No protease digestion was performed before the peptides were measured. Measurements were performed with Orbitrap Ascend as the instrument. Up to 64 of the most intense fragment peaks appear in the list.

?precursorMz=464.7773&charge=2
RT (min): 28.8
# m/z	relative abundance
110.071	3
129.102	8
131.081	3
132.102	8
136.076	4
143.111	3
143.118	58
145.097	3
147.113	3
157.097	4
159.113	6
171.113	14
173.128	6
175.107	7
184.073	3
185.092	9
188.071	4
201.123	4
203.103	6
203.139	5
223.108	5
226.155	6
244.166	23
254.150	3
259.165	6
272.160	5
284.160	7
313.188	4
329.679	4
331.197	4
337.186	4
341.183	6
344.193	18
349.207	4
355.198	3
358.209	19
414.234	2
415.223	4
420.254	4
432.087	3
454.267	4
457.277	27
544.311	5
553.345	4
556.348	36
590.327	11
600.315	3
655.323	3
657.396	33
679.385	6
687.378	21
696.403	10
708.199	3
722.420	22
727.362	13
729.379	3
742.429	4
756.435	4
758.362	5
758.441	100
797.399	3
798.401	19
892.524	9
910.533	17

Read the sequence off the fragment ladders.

For the precursor at m/z 464.7773 in charge state 2+, the neutral mass is 927.540 Da.

In the y series, reading runs from the C-terminus and begins at water plus a proton (19.018):
y1 147.113: +128.095 = K
y2 244.166: +97.053 = P
y3 358.209: +114.043 = N
y4 457.277: +99.068 = V
y5 556.348: +99.071 = V
y6 657.396: +101.048 = T
y7 758.441: +101.045 = T
Remainder from the last y ion to MH+: 170.11 = perhaps A + V, or G + L/I (order unknown)

b series, read from the N-terminus, beginning at a proton (1.007):
b2 171.113: +170.106 = perhaps A + V, or G + L/I (order unknown)
b3 272.160: +101.047 = T

Putting the steps together: [gap 170.106]TTVVNPK. This is not a full sequence.

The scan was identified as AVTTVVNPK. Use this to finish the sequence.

170.106 Da is AV, whose residues add up to 170.106.
Calculated mass 927.539 Da; observed 927.540 Da.

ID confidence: 0.99
Fragment assignments: y1-H2O at 129.102, a2 at 143.118, y1 at 147.113, b2 at 171.113, int(VT-CO) at 173.128, int(TT-CO) at 175.107, int(TT-H2O) at 185.092, int(VT) at 201.123, int(TT) at 203.103, y2-H2O at 226.155, y2 at 244.166, b3-H2O at 254.150, b3 at 272.160, int(VVN) at 313.188, y3-NH3 at 341.183, b4-H2O at 355.198, y3 at 358.209, int(TVVN) at 414.234, y8-H2O++ at 420.254, b5-H2O at 454.267, y4 at 457.277, y5 at 556.348, y6 at 657.396, y7 at 758.441